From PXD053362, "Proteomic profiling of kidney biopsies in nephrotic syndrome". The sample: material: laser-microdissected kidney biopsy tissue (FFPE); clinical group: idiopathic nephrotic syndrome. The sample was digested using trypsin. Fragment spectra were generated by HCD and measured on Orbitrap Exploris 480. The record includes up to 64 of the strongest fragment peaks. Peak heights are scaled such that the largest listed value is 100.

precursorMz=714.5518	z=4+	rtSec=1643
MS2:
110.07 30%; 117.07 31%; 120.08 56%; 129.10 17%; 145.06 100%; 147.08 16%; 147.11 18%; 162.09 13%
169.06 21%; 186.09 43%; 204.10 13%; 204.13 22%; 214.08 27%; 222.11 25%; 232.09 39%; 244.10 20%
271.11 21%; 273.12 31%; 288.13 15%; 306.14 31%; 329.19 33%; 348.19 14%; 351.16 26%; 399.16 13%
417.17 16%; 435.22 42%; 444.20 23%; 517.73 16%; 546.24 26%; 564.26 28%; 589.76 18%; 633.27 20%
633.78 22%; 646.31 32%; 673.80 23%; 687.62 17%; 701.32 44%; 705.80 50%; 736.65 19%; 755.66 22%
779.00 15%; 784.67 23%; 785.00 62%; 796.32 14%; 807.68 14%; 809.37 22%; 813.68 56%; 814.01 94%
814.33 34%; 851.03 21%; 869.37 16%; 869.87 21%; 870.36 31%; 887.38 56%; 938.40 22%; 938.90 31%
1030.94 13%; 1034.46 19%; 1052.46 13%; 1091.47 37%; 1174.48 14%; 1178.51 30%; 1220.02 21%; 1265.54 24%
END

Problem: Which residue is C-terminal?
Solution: It is lysine (K).

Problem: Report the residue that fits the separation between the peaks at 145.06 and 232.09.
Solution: Observed difference: 87.03. Matching residue: serine (S). Residue mass: 87.03.

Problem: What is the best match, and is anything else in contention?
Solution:
1. SGSGQSSGFGQHGSGSGQSSGFGQ(deam)HESGSGK - fairly high

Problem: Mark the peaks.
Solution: y1 +K = 147.11; y2 +G = 204.13; y4 +GS = 348.19; y5 +S = 435.22; y6 +E = 564.26; y7 +H = 701.32; y7++ = 351.16; y9 +GQ(deam) = 887.38; y9++ = 444.20; y10 +F = 1034.46; y10++ = 517.73; y11 +G = 1091.47; y11++ = 546.24; y12 +S = 1178.51; y12++ = 589.76; y13 +S = 1265.54; y13++ = 633.27; y19++ = 869.87; y20++ +H = 938.40; y22++ +GQ = 1030.94; y22+++ = 687.62; y23+++ +F = 736.65; y24+++ +G = 755.66; y25+++ +S = 784.67; y26++ +S = 1220.02; y26+++ = 813.68; b2 +SG = 145.06; b3 +S = 232.09; b5 +GQ = 417.17; b13 = 1174.48; b26+++ = 807.68; y1-H2O = 129.10; y9-H2O = 869.37; y9-NH3 = 870.36; b3-H2O = 214.08; b4-H2O = 271.11; b5-H2O = 399.16; a2 = 117.07; a3 = 204.10; int(GQ) = 186.09; int(SGQ) = 273.12; imm H = 110.07; imm F = 120.08; y13++ iso1 = 633.78; y25+++ iso1 = 785.00; y20++ iso1 = 938.90

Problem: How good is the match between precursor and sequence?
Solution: m/z calculated: 714.5516. Resulting error: +0.2 ppm.

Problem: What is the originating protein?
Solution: Filaggrin-2 (FLG2, Q5D862), residues 953 to 983.

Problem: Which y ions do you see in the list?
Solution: y1, y2, y4, y5, y6, y7, y9, y10, y11, y12, y13, y19, y20, y22, y23, y24, y25 and y26.